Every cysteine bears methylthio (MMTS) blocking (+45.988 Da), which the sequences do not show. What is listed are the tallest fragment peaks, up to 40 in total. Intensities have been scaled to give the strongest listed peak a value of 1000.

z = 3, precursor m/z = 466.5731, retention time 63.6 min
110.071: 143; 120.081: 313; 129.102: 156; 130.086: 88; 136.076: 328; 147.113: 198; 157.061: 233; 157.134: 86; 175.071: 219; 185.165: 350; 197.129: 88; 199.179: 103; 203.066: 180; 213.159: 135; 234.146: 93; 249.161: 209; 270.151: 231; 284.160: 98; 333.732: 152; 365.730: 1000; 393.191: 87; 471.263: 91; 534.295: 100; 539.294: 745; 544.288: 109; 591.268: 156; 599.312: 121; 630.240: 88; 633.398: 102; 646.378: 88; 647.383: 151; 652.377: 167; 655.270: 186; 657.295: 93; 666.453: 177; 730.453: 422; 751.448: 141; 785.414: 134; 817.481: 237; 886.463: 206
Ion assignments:
110.071: H immonium
129.102: y1-H2O
130.086: y1-NH3
147.113: y1
270.151: y5^2
393.191: internal-PGTH
539.294: y5
630.240: b6-NH3
652.377: y6
751.448: y7
Possible sequences: {"NNGCLVVLPGTHK": "90%"}
Modified residues: only the fixed ones; Molecular formula: C59H100N18O17S2; Error: +1.4 ppm; Share of listed intensity explained: 26%; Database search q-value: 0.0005; Protein's organism: Rattus norvegicus; Neutral mass: 1396.697 Da; Order not fixed by the main ion series: N1-V6, P9-H12

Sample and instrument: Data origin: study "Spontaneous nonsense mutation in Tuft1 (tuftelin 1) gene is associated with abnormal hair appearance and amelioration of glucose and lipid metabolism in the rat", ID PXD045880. The biological material was derived from Rattus norvegicus. Recorded for this sample: strain: BXH6 recombinant inbred; material: liver; genotype: Tuft1 nonsense mutant. Protease used: trypsin. The mass spectrometer used was Orbitrap Exploris 480, with HCD as the fragmentation method.